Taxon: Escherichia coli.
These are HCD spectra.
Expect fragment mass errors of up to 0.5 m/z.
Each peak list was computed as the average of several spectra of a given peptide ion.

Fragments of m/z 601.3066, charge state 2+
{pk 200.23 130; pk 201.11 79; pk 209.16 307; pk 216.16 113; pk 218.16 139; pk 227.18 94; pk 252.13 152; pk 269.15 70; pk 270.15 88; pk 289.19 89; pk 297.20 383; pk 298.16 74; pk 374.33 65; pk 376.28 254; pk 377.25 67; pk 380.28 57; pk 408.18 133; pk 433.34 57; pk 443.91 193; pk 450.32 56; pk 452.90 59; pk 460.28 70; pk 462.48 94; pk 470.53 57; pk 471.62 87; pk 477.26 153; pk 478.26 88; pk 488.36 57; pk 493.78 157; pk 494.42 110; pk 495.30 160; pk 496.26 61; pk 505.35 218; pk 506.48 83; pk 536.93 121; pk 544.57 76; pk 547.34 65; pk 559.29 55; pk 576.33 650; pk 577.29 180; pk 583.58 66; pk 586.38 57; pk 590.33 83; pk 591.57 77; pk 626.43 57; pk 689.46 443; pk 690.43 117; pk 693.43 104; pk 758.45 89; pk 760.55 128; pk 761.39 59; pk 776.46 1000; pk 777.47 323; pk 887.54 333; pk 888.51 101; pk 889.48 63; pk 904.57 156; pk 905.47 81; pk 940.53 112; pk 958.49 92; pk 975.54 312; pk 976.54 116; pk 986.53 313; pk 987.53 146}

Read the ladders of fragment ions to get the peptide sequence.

At charge 2+, a precursor m/z of 601.3066 gives a neutral mass of 1200.599 Da.

Stepping through the y ions from the C-terminus, beginning from water plus a proton (19.018):
y2 218.16: +199.14 = tentatively A + K/Q, order unknown
y3 289.19: +71.03 = A
y4 376.28: +87.09 = S
y5 505.35: +129.07 = E
y6 576.33: +70.98 = A
y7 689.46: +113.13 = L/I
y8 776.46: +87.00 = S
y9 904.57: +128.11 = K/Q
y10 975.54: +70.97 = A
Last y ion to MH+: 226.07 = tentatively E + P, or L/I + L/I, order unknown

Beginning at a proton (1.007), read the b ions from the N-terminus:
b2 227.18: +226.17 = tentatively E + P, or L/I + L/I, order unknown
b3 298.16: +70.98 = A
b ion 626.43: +328.27 = residues left unassigned

These singly charged ions give only part of the sequence: <226.17>A(K/Q)SLAESA<199.14>. L stands for leucine or isoleucine, which have the same mass.

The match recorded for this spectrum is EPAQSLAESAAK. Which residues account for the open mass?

226.17: EP, 226.095 by calculation
199.14: AK, 199.132 by calculation
Peptide mass: 1200.599 Da (calculated).

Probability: 0.99
Labelled peaks: 218.16 y2+, 289.19 y3+, 376.28 y4+, 505.35 y5+, 576.33 y6+, 689.46 y7+, 776.46 y8+, 904.57 y9+, 452.90 y9++, 975.54 y10+, 536.93 y11++, 227.18 b2+, 298.16 b3+, 626.43 b6+, 200.23 y2-H2O+, 559.29 y6-NH3+, 758.45 y8-H2O+, 887.54 y9-NH3+, 958.49 y10-NH3+, 209.16 b2-H2O+, 408.18 b4-H2O+, 495.30 b5-H2O+, 270.15 a3+, 377.25 y4+ M+1, 506.48 y5+ M+1, 577.29 y6+ M+1, 690.43 y7+ M+1, 777.47 y8+ M+1, 888.51 y9-NH3+ M+1, 905.47 y9+ M+1, 976.54 y10+ M+1